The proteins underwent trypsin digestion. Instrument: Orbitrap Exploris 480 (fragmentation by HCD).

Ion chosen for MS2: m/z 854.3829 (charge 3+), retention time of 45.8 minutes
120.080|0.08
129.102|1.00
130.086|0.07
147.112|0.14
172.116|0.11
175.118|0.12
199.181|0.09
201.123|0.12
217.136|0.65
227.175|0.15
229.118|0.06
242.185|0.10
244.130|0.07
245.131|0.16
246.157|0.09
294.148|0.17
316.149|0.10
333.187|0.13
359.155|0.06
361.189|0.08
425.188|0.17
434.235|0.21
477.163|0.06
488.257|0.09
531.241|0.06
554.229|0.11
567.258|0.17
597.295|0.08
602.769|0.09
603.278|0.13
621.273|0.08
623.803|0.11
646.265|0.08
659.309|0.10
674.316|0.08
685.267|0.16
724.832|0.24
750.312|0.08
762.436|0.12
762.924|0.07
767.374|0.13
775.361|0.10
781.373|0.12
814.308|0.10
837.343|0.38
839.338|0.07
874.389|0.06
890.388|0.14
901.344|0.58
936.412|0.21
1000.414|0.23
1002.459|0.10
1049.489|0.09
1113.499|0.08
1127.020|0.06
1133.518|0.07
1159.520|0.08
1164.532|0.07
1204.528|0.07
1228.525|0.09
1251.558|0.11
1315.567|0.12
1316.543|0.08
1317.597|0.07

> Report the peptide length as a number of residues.
22 amino acid residues.

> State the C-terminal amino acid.
That is lysine (K).

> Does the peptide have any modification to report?
Yes, list oxidation on M21.

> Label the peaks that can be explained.
ion	m/z
y1+ +K	147.112
y2+ +M[+15.9949]	294.148
y3+ +M	425.188
y4+ +E	554.229
y5+ +M	685.267
y6+ +E	814.308
y7+ +S	901.344
y8+ +V	1000.414
y9+ +L	1113.499
y10+ +D	1228.525
y11+ +S	1315.567
b2+ +ML	245.131
b4+ +KD	488.257
b5+ +D	603.278
b6+ +A	674.316
b7+ +T	775.361
b8+ +D	890.388
b10+ +KD	1133.518
b10++	567.258
b11++ +L	623.803
b13++ +SD	724.832
b14++ +L	781.373
y1-H2O+	129.102
y1-NH3+	130.086
y3-CH4SO+	361.189
y5-CH4SO+	621.273
y6-CH4SO+	750.312
y7-CH4SO+	837.343
y8-CH4SO+	936.412
y10-CH4SO+	1164.532
y11-CH4SO+	1251.558
a2+	217.136
int(LS)	201.123
int(DL)	229.118
int(LK)	242.185
int(KD)	244.130
int(DLS)	316.149
int(KDD)	359.155
int(SEME)	477.163

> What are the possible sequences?
MLKDDATDKDLSDLVSEMEMM[+15.9949]K (good)

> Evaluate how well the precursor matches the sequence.
Taking 854.3878 as the calculated m/z, the error equals -5.8 ppm.

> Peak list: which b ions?
b2, b4, b5, b6, b7, b8, b10, b11, b13 and b14.